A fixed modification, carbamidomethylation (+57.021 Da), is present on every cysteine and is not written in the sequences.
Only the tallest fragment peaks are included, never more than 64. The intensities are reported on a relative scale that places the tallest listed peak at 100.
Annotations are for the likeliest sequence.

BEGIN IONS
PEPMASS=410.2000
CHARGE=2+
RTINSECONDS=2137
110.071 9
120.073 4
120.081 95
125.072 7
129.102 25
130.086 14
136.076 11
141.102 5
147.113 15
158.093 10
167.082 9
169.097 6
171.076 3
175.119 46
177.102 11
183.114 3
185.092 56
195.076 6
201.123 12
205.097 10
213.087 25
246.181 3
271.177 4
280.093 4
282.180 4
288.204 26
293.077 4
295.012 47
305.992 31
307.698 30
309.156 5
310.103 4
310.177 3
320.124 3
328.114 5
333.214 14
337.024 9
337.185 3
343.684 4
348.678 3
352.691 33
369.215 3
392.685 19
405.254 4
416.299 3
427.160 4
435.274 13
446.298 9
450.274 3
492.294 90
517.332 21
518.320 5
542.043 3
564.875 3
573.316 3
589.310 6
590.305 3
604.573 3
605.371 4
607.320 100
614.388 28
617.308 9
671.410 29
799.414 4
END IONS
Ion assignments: 175.119 [y1+], 288.204 [y2+], 435.274 [y3+], 492.294 [y4+], 607.320 [y5+], 352.691 [y6++], 213.087 [b2+], 328.114 [b3+], 158.093 [y1-NH3+], 271.177 [y2-NH3+], 589.310 [y5-H2O+], 343.684 [y6-H2O++], 195.076 [b2-H2O+], 310.103 [b3-H2O+], 185.092 [a2+], 177.102 [int(GF-CO)], 205.097 [int(GF)], 320.124 [int(DGF)], 120.081 [imm. F]
Likeliest peptide: DPDGFLR
Certainty: 90%
Next best: nothing close
PTMs: none
Precursor mass error: -8.3 ppm
Matched intensity: 55%
Backbone bonds with an ion: 6 of 6
Protein: Rab11 family-interacting protein 4 (RAB11FIP4, Q86YS3)
Residues: 31-37
Species: Homo sapiens
Measured neutral mass: 818.385 Da

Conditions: The sample material stems from Homo sapiens. Enzyme used for proteolysis: trypsin. Which fragmentation method? HCD.